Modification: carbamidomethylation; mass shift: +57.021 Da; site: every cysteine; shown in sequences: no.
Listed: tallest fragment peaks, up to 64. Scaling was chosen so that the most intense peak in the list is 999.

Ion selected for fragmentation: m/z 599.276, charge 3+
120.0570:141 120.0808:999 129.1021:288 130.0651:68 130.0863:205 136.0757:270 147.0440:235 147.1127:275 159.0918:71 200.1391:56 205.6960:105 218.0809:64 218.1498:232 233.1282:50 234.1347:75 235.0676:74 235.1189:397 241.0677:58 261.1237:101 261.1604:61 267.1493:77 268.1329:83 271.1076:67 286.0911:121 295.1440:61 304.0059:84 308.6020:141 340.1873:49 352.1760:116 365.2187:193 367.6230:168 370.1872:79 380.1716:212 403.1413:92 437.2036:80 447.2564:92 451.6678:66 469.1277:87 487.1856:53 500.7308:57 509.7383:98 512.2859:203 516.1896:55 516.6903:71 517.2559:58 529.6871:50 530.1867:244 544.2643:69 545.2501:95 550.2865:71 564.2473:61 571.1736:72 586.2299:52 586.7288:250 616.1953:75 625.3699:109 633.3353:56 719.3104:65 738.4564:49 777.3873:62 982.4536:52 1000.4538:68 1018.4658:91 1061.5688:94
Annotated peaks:
147.1127,y1 +K
218.1498,y2 +A
365.2187,y3 +F
512.2859,y4 +F
625.3699,y5 +L
738.4564,y6 +L
235.1189,b2 +HP
545.2501,b4 +YF
529.6871,b8^2+
586.2299,b9^2+ +L
129.1021,y1-H2O
130.0863,y1-NH3
200.1391,y2-H2O
380.1716,b3-H2O
370.1872,a3
517.2559,a4
233.1282,internal PY-CO
261.1237,internal PY
261.1604,internal LF
267.1493,internal FF-CO
295.1440,internal FF
120.0808,imm F
136.0757,imm Y
Proposed peptide: HPYFYAPELLFFAK with an iron(III) ion in place of three protons (+52.911 Da) (unlocalised), good
Protein match: Albumin (ALB, P02768) | Location: 170-183

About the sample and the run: The sample was obtained from Homo sapiens. Experimental condition: material: oocyte (single cell); time: metaphase II; treatment: in vivo maturation. Enzyme: trypsin. MS/MS on Q Exactive HF, fragmentation by HCD.